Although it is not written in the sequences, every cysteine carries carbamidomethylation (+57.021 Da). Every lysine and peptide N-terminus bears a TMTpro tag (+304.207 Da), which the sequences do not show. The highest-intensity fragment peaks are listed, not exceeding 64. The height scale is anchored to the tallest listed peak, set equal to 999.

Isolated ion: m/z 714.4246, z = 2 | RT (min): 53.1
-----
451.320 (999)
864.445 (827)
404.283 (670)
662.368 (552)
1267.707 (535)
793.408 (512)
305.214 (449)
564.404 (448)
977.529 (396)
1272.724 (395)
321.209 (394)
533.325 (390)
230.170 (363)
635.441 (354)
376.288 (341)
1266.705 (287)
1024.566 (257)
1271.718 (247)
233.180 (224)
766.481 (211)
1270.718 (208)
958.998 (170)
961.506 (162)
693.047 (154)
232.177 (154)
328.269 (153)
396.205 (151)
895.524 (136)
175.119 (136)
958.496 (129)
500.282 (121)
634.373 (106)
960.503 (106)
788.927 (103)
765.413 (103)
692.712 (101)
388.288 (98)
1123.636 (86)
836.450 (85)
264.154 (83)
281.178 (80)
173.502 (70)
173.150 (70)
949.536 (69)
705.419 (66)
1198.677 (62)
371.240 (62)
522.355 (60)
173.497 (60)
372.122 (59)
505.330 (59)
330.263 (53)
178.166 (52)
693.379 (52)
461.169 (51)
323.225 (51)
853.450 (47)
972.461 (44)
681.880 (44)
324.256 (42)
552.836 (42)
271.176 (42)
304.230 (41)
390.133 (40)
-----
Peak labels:
* 451.320 = y(1)
* 864.445 = b(5)
* 404.283 = b(1)
* 662.368 = b(3)
* 793.408 = b(4)
* 305.214 = intact tag
* 564.404 = y(2)
* 977.529 = b(6)
* 533.325 = b(2)
* 635.441 = y(3)
* 376.288 = a(1)
* 1024.566 = y(6)
* 766.481 = y(4)
* 895.524 = y(5)
* 634.373 = a(3)
* 765.413 = a(4)
* 836.450 = a(5)
* 949.536 = a(6)
* 705.419 = parent-H2O²⁺
* 372.122 = int(EEM-H2O)
* 505.330 = a(2)
* 461.169 = int(EEMA)
* 390.133 = int(EEM)
Interpretation: VEEMAIK
Chance of being right: 70%
Also possible: VEEMALK, 30%
Neutral mass: 1426.835 Da

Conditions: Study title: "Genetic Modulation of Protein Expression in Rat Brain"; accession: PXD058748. Sample organism: Rattus norvegicus. The sample: material: whole brain. Peptides were generated by digestion with trypsin. Tandem mass spectra were obtained on Orbitrap Fusion by means of HCD fragmentation.